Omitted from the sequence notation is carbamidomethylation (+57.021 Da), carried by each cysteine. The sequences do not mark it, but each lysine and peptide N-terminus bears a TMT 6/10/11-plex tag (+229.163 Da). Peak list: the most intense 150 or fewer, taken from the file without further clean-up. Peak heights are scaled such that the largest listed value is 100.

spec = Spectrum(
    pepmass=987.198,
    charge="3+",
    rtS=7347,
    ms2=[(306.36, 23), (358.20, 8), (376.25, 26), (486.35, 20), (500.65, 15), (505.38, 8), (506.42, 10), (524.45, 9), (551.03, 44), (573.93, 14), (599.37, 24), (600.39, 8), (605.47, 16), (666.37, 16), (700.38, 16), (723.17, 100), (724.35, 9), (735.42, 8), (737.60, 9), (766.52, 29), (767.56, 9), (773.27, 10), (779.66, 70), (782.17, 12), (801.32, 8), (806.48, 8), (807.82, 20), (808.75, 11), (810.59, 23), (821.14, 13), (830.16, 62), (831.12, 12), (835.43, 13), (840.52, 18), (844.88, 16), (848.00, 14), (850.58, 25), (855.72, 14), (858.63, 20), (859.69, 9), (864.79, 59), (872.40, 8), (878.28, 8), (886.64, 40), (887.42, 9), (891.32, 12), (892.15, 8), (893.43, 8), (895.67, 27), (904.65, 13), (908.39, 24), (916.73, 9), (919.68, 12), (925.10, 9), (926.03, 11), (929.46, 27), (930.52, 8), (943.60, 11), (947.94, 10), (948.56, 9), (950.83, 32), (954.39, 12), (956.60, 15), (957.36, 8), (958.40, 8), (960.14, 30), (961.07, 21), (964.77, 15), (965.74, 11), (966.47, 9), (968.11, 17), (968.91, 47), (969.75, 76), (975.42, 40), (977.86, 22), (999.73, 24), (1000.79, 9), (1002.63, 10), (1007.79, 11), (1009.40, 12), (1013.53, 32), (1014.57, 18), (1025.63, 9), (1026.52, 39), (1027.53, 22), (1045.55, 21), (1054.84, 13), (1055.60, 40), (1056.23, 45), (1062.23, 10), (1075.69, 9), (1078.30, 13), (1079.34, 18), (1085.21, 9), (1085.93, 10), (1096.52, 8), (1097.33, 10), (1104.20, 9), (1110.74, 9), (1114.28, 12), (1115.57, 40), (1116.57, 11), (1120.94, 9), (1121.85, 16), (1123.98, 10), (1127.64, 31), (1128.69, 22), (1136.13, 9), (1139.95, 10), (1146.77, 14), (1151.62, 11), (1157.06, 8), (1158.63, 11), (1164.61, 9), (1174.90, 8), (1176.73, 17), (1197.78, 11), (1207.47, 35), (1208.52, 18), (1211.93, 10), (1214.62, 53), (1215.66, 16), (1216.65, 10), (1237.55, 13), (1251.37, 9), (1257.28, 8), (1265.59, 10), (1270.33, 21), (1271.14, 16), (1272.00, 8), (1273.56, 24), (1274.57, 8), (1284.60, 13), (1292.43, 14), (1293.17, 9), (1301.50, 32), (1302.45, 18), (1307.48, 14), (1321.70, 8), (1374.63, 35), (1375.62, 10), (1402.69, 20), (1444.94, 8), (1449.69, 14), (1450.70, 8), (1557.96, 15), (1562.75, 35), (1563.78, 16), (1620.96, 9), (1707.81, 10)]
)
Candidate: IYVPALIFGQLLTSSNYDDDEK
Confidence: probable
Runners-up: nothing close
Mods: only the fixed ones | Molecular formula: C130[13C]8H213N27[15N]2O42 | Calculated monoisotopic mass: 2958.5632 Da | Share of listed intensity explained: 30% | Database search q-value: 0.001 | Protein's organism: Mus musculus | Observed mass: 2958.572 Da | Order not fixed by the main ion series: I1-Y2, P4-L6, G9-L11
Annotated peaks: b11²⁺ = 723.17; b12²⁺ = 779.66; b13²⁺ = 830.16; b14-H2O²⁺ = 864.79; y8 = 1214.62; b17²⁺ = 1055.60; b6 = 886.64; y9 = 1301.50; y6 = 1013.53; y7 = 1127.64; y1 = 376.25; y5 = 850.58; b7 = 999.73; y7 13C = 1128.69; y10 = 1402.69; y9 13C = 1302.45; y6 13C = 1014.57; y8 13C = 1215.66; b3 = 605.47; b12 = 1557.96; b8 = 1146.77; y9-NH3 = 1284.60; b2 = 506.42; b7 13C = 1000.79; y4 = 735.42; y2 = 505.38; b11 = 1444.94; y1-H2O = 358.20

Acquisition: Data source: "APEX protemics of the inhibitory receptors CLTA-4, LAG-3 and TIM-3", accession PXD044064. The biological source of the sample is Mus musculus. Recorded for this sample: strain: CL4 TCR transgenic BALB/c; material: CD8+ cytotoxic T cells; medium: IL-2 medium; extract: streptavidin pull-down of APEX2 biotinylated proteins. Cleavage enzyme: trypsin. Acquired on Orbitrap Fusion with CID. Fragment masses are of low resolution, good to about 0.5 m/z.